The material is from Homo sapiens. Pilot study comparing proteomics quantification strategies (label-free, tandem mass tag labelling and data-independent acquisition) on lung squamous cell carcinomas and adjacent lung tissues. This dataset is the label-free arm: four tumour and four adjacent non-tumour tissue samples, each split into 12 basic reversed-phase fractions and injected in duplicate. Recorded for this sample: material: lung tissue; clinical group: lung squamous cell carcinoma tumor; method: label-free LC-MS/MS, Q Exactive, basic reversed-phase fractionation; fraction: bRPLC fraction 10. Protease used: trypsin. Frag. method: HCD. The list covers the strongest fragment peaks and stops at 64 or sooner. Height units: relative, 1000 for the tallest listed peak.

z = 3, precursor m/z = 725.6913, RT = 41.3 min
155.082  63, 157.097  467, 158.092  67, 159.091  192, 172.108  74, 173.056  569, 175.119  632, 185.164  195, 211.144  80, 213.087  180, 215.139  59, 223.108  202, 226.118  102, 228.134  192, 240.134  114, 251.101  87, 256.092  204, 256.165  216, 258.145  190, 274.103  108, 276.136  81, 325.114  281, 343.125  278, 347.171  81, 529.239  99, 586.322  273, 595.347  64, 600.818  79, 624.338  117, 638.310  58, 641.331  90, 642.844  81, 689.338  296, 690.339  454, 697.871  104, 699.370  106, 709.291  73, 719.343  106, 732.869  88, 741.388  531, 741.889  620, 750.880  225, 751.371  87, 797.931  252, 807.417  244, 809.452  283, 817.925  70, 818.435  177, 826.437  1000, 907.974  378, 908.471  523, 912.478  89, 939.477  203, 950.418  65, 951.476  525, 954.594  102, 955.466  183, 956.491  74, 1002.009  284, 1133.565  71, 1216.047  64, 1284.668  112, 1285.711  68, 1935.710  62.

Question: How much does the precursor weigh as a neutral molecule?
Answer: The neutral mass is 2174.052 Da, from (m/z − 1.00728) × 3.

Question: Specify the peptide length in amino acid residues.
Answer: 18 residues in total.

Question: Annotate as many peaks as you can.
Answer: 175.12 [y1+ +R] | 226.12 [y3++ +FE] | 719.34 [y6+ +PGN] | 624.34 [y10++] | 697.87 [y11++ +F] | 741.39 [y12++ +S] | 797.93 [y13++ +L] | 826.44 [y14++ +G] | 907.97 [y15++ +Y] | 951.48 [y16++ +S] | 1002.01 [y17++ +T] | 173.06 [b1+ +(+43.01)-E] | 274.10 [b2+ +T] | 158.09 [y1-NH3+] | 955.47 [y8-NH3+] | 732.87 [y12-NH3++] | 817.93 [y14-NH3++] | 256.09 [b2-H2O+] | 343.13 [b3-H2O+] | 155.08 [internal-PG] | 223.11 [internal-SY-CO] | 240.13 [internal-GLS-H2O] | 251.10 [internal-SY] | 258.15 [internal-GLS] | 741.89 [y12++ iso1] | 908.47 [y15++ iso1]

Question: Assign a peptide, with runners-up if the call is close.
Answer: (+43.01)-ETSYGLSFFKPRPGNFER (0.99)